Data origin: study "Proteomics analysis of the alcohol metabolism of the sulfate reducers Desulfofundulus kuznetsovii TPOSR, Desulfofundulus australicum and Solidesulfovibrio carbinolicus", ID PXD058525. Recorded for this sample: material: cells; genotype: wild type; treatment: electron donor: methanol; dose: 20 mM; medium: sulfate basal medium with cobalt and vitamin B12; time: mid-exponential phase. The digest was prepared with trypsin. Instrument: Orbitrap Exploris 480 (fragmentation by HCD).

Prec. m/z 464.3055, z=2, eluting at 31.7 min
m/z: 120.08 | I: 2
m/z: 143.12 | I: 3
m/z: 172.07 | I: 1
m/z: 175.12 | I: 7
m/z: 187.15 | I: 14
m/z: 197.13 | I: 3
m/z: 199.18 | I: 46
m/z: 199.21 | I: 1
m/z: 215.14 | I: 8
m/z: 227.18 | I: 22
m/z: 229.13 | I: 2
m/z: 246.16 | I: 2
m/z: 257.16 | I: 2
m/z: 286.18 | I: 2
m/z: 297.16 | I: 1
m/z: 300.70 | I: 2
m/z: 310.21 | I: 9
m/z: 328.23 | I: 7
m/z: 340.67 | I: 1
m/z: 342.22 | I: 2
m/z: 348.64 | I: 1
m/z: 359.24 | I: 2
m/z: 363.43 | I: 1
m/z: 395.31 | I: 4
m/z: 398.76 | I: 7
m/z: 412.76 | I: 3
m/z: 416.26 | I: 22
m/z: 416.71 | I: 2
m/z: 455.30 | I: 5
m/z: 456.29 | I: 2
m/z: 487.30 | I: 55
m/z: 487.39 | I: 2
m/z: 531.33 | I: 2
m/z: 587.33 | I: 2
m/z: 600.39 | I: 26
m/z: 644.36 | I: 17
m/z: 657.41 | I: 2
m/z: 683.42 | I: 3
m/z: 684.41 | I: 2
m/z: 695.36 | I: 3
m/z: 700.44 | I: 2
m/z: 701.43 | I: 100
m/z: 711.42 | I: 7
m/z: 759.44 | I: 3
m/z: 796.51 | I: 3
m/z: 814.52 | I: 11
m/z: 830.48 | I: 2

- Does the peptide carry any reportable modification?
  Nope.

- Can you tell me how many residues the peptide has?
  It has 9 residues.

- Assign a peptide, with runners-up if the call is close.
  LLTLAGLAR
ID confidence: near certain

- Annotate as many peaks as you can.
  y1 175.12; int. LT-CO 187.15; int. LT-H2O 197.13; a2 199.18; int. LT 215.14; b2 227.18; y2-NH3 229.13; y2 246.16; int. TLA 286.18; y6++ 300.70; b3-H2O 310.21; b3 328.23; y3-NH3 342.22; y3 359.24; y8-H2O++ 398.76; y4 416.26; precursor-H2O++ 455.30; y5 487.30; y6 600.39; y7-H2O 683.42; y7-NH3 684.41; y7 701.43; y8-H2O 796.51; y8 814.52

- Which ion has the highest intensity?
  m/z 701.43 corresponds to y7, i.e. the last 7 residues (TLAGLAR), charge 1+.

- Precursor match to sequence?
  The m/z should be 464.3029 in theory, so the error is +5.5 ppm.